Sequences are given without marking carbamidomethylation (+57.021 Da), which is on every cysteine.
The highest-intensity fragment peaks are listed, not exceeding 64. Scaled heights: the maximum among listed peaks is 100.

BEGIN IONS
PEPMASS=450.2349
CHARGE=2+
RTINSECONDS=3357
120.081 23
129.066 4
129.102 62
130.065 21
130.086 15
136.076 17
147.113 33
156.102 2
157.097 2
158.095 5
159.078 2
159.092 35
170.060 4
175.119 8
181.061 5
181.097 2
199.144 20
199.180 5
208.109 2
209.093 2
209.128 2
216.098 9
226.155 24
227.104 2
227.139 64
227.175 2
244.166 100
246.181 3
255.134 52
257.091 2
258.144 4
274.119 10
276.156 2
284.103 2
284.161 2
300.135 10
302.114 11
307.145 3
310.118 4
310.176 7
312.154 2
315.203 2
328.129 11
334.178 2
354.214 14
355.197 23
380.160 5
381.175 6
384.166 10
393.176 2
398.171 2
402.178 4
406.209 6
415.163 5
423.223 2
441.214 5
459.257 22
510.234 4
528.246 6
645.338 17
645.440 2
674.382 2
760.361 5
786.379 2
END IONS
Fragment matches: 147.113 is y1 | 244.166 is y2 | 459.257 is y4 | 645.338 is y5 | 760.361 is y6 | 255.134 is b2 | 441.214 is b3 | 528.246 is b4 | 129.102 is y1-H2O | 130.086 is y1-NH3 | 226.155 is y2-H2O | 354.214 is y3-H2O | 355.197 is y3-NH3 | 510.234 is b4-H2O | 227.139 is a2 | 216.098 is int SQ | 274.119 is int WS | 302.114 is int DW | 384.166 is int WSQ-H2O | 402.178 is int WSQ | 159.092 is immonium W
Putative peptide: (+26)-IDWSQPK
Assignment confidence: 90%
Mass error: +0.4 ppm
Matched intensity: 71%
Bonds covered: 6 of 6
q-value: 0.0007

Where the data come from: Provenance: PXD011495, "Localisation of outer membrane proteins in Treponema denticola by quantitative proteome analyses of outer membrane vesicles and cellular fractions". In terms of species, the sample is from Treponema denticola ATCC 35405. Conditions of this sample: strain: ATCC 35405. The peptides result from digestion with trypsin. Mass spectrometer: Q Exactive.